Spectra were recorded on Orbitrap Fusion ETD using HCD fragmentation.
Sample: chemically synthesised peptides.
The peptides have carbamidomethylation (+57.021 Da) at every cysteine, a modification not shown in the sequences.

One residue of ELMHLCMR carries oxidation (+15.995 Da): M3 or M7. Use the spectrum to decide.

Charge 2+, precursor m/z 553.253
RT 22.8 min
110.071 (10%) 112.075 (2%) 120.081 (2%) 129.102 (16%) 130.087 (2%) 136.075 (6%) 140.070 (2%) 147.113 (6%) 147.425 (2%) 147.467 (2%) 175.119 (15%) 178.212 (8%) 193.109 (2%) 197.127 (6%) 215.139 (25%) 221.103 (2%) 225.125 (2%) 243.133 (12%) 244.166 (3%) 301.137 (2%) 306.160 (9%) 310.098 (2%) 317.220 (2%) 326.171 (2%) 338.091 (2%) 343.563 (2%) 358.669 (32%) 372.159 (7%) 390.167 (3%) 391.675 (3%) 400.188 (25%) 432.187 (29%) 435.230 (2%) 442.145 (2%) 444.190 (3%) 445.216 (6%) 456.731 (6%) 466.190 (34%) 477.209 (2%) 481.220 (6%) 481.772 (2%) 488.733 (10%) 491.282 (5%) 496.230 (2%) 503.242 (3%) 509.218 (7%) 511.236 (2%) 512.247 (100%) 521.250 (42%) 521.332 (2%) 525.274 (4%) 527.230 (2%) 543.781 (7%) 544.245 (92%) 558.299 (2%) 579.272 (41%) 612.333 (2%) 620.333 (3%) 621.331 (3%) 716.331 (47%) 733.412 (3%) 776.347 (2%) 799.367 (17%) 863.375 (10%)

M3 bears the modification, and the peptide is ELM(ox)HLCMR. Looking at y5^2 at 358.669, y4 at 579.272 and y5 at 716.331, the match is with M3, not with M7.

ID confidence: 0.99
Peaks accounted for: 175.119 y1; 306.160 y2; 466.190 y3; 579.272 y4; 716.331 y5; 358.669 y5^2; 863.375 y6; 432.187 y6^2; 488.733 y7^2; 243.133 b2; 390.167 b3; 527.230 b4; 799.367 y6-CH4SO; 400.188 y6-CH4SO^2; 456.731 y7-CH4SO^2; 225.125 b2-H2O; 326.171 b3-CH4SO; 372.159 b3-H2O; 509.218 b4-H2O; 391.675 b6-H2O^2; 215.139 a2; 521.250 precursor-CH4SO^2; 544.245 precursor-H2O^2; 110.071 Imm-H